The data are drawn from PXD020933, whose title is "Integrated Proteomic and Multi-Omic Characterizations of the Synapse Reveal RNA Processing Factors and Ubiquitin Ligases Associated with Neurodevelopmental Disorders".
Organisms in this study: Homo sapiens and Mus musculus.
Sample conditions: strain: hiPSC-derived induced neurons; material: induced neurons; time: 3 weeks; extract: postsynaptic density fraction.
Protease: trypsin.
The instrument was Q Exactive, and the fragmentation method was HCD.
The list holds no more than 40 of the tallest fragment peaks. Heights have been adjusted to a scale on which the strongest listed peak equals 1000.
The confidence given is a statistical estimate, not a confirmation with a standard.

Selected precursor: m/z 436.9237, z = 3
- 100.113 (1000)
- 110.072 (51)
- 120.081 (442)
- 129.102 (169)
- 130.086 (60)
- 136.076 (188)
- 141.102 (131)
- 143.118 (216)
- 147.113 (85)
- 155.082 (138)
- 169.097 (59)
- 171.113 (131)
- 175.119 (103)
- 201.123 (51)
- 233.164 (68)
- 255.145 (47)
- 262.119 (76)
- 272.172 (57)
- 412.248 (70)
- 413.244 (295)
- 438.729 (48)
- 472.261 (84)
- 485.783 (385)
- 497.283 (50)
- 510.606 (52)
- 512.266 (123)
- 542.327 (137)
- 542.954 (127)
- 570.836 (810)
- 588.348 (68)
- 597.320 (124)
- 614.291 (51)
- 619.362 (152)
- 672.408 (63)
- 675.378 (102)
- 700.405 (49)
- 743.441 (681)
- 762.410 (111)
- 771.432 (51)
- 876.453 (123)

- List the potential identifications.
  APGIFLGRPQPR, probability 0.99

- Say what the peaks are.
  {"y10++": 570.84, "imm. F": 120.08, "y8++": 485.78, "y11+++": 413.24, "y11++": 619.36, "y9++": 542.33, "a2": 141.10, "y1": 175.12, "y7++": 412.25, "b2": 169.10, "y2": 272.17, "y4": 497.28, "y2-NH3": 255.15}
Further peaks fit a co-eluting peptide: IGLFNSSADRVK, 3+, precursor 436.24. Ions: y1 147.11, b2 171.11, y5 588.35, y6 675.38, y7 762.41, y8 876.45